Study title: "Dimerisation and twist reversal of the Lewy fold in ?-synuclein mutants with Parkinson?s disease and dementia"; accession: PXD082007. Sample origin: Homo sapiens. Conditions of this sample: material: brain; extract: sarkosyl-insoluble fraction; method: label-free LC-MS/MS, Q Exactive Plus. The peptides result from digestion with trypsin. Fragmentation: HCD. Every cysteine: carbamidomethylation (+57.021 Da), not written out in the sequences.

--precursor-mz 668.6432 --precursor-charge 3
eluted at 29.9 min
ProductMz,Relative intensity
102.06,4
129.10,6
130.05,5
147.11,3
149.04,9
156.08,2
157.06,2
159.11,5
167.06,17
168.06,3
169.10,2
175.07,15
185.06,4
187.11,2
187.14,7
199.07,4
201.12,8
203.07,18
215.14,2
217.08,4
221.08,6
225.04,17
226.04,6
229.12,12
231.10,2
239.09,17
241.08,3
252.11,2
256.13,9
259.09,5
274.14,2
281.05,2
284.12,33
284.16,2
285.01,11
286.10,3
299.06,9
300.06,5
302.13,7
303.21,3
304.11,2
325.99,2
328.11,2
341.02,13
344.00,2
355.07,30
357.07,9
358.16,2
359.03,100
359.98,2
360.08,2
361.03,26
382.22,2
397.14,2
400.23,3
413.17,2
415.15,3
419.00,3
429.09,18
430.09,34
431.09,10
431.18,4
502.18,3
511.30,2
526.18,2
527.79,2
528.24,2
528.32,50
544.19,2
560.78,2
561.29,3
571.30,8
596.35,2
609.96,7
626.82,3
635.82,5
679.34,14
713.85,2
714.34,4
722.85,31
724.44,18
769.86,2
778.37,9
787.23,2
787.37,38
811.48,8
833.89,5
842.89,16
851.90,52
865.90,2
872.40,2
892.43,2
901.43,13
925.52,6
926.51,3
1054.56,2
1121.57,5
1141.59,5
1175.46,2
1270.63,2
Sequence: DSVEESSESENSPVPQRK (confidence 99%)
PTMs: none
Calculated monoisotopic mass: 2002.9080 Da
Intensity explained: 51%
Cleavages seen: 14 of 17
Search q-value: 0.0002
From protein: Protein piccolo (PCLO, Q9Y6V0)
Taxon: Homo sapiens
Precursor neutral mass: 2002.908 Da
Specificity: one end was not made by the enzyme
Interpreted peaks: 102.06 (Imm-E); 129.10 (y1-18); 147.11 (y1); 159.11 (internal-SV-28); 169.10 (internal-SV-18); 175.07 (a2); 185.06 (b2-18); 187.11 (internal-SV); 199.07 (internal-ES-18); 201.12 (internal-VE-28); 203.07 (b2); 217.08 (internal-ES); 229.12 (internal-VE); 231.10 (internal-EE-28); 241.08 (internal-EE-18); 259.09 (internal-EE); 274.14 (a3); 284.12 (b3-18); 286.10 (internal-ESS-18); 302.13 (b3); 303.21 (y2); 304.11 (internal-ESS); 358.16 (internal-VEE); 382.22 (internal-PQR); 413.17 (b4-18); 431.18 (b4); 511.30 (y4-17); 527.79 (y9^2); 528.32 (y4); 571.30 (y10^2); 626.82 (y11-18^2); 635.82 (y11^2); 679.34 (y12^2); 713.85 (y13-18^2); 714.34 (y13-17^2); 722.85 (y13^2); 724.44 (y6); 778.37 (y14-18^2); 787.37 (y14^2); 811.48 (y7); 842.89 (y15-18^2); 851.90 (y15^2); 892.43 (y16-18^2); 901.43 (y16^2); 925.52 (y8); 1054.56 (y9); 1141.59 (y10); 1270.63 (y11)